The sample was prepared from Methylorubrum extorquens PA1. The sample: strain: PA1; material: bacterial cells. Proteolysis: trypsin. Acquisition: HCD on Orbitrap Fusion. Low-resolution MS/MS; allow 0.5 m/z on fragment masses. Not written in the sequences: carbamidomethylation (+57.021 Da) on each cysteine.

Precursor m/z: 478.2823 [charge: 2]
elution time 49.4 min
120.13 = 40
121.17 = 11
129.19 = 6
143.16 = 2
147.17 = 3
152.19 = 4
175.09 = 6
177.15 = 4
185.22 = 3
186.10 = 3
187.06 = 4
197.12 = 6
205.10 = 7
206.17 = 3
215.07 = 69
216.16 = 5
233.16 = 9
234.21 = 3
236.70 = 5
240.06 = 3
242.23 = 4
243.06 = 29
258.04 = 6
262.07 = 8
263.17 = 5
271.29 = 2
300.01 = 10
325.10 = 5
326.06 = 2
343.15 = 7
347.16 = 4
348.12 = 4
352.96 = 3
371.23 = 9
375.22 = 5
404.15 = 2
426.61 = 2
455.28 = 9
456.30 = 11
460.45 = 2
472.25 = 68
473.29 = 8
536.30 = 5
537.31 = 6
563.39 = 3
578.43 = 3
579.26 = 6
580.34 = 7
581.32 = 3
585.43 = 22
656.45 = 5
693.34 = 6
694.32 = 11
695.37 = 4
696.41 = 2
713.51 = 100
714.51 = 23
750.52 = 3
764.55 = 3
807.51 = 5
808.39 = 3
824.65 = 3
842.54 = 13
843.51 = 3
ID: LEGALPSLR [50%]; or IEGALPSLR [50%]
Leucine and isoleucine cannot be told apart here.
Observed mass: 954.550 Da
Fragment assignments under the best match:
  175.09 y1+
  215.07 a2+
  243.06 b2+
  300.01 b3+
  371.23 b4+
  375.22 y3+
  455.28 y4-NH3+
  456.30 a5+
  472.25 y4+
  473.29 y4+ isotope
  563.39 b6-H2O+
  585.43 y5+
  656.45 y6+
  713.51 y7+
  714.51 y7+ isotope
  842.54 y8+
  843.51 y8+ isotope